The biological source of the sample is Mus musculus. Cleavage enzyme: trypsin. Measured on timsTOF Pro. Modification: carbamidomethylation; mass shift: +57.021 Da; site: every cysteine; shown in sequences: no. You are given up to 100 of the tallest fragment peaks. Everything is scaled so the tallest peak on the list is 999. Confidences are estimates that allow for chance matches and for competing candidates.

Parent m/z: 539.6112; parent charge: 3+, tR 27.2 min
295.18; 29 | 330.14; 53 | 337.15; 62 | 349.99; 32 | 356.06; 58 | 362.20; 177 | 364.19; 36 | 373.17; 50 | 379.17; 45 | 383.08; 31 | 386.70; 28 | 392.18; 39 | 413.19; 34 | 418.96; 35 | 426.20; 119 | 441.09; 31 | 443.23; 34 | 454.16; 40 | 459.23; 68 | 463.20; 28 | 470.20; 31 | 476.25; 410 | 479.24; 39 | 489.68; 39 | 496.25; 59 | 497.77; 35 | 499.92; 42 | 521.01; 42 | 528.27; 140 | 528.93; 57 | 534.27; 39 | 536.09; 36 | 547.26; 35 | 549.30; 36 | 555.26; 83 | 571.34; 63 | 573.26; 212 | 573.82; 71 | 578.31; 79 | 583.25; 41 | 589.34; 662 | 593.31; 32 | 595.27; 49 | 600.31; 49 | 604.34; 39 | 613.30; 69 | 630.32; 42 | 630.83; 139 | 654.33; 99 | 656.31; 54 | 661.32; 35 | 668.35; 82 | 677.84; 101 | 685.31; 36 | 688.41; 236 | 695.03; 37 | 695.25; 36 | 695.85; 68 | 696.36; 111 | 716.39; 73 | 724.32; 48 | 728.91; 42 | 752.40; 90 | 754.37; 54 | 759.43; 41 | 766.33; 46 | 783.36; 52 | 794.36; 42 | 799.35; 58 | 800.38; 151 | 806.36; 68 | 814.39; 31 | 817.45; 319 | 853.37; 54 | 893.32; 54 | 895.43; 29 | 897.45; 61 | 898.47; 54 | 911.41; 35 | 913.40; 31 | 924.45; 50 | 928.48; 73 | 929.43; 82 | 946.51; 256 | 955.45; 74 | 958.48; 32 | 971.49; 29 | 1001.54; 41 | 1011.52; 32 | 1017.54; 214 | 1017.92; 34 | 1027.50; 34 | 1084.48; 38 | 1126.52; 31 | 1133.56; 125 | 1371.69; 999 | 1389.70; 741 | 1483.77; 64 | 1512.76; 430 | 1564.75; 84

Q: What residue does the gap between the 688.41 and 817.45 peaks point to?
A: For a gap of 129.04, the match is glutamate (E), with residue mass 129.04.

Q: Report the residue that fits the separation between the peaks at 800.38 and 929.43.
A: The gap comes to 129.05. The residue that fits is glutamate (E), residue mass 129.04.

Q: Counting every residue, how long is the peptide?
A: Peptide length = 14 residues.

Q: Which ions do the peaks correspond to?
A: y3 = 362.20, y4 = 476.25, y5 = 589.34, y6 = 688.41, y7 = 817.45, y8 = 946.51, y9 = 1017.54, y11++ = 630.83, y12 = 1389.70, b5 = 600.31, b7 = 800.38, b8 = 929.43, y4-NH3 = 459.23, y8-H2O = 928.48, y12-H2O = 1371.69, b6-NH3 = 654.33, b7-NH3 = 783.36, b7-NH3++ = 392.18, b8-H2O = 911.41, NNT internal = 330.14, EDK internal = 373.17, INNT internal = 443.23

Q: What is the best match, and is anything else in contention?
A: NIEDKAEEVINNTK 0.99

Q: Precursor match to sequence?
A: The computed m/z is 539.6091; the error is therefore +4.0 ppm.

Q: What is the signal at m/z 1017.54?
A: The annotation at m/z 1017.54 is y9, which stands for the last 9 residues (AEEVINNTK), charge 1+.

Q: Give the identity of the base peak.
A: That peak, m/z 1371.69, is y12-H2O: the last 12 residues (EDKAEEVINNTK), charge 1+ after loss of water.